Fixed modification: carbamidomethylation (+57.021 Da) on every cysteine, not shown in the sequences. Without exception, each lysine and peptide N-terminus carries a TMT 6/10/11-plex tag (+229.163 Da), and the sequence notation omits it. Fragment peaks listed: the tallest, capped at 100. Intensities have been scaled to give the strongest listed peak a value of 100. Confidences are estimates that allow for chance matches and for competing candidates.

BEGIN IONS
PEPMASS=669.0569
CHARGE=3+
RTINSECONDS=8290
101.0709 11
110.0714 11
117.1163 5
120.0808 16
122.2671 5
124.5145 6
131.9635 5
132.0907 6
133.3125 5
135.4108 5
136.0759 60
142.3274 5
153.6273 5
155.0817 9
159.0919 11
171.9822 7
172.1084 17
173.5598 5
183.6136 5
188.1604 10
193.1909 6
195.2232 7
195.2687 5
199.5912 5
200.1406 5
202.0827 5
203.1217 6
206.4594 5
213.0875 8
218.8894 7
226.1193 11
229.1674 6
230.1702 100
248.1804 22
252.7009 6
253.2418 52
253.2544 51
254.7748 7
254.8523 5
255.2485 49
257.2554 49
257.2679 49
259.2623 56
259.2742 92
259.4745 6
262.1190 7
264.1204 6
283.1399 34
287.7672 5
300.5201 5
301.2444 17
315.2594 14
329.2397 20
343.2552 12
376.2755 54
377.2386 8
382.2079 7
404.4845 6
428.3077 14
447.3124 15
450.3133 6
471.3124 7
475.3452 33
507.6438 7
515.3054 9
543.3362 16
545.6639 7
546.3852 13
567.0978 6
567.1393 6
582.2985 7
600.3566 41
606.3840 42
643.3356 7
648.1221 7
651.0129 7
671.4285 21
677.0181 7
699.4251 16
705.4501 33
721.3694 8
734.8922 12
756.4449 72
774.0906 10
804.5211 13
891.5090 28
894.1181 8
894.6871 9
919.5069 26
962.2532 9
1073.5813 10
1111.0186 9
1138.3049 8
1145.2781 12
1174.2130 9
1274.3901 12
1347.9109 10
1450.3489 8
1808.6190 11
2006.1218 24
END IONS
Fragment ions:
* 376.2755 = y1
* 475.3452 = y2
* 606.3840 = y3
* 705.4501 = y4
* 804.5211 = y5
* 329.2397 = b1
* 428.3077 = b2
* 543.3362 = b3
* 600.3566 = b4
* 699.4251 = b5
* 756.4449 = b6
* 919.5069 = b7
* 1073.5813 = b9
* 301.2444 = a1
* 671.4285 = a5
* 891.5090 = a7
* 283.1399 = int(PGQ)
* 382.2079 = int(PGQV)
* 101.0709 = imm(Q)
* 136.0759 = imm(Y)
* 230.1702 = intact tag
Possible identities:
1) VVDGVGYPGQVVMVK	very high
PTMs: only the fixed ones
Theoretical neutral mass: 2004.1484 Da
Precursor error: +0.3 ppm
Matched intensity: 40%
Cleavages seen: 13 of 14
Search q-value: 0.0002
Source protein: Large ribosomal subunit protein bL9m (MGAL_10B052984, A0A8B6GV18)
Order taken from the database: P8-G9

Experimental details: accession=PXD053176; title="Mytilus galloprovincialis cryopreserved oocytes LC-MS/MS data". Species sampled: Mytilus galloprovincialis. Sample details: material: oocytes; multiplexed conditions: seawater control, DMSO 1.5 M, ethylene glycol 1.5 M, each cryoprotectant with flash freezing or monitored slow freezing; fraction: 6. Proteins were proteolysed with trypsin. Instrument: LTQ Orbitrap Elite.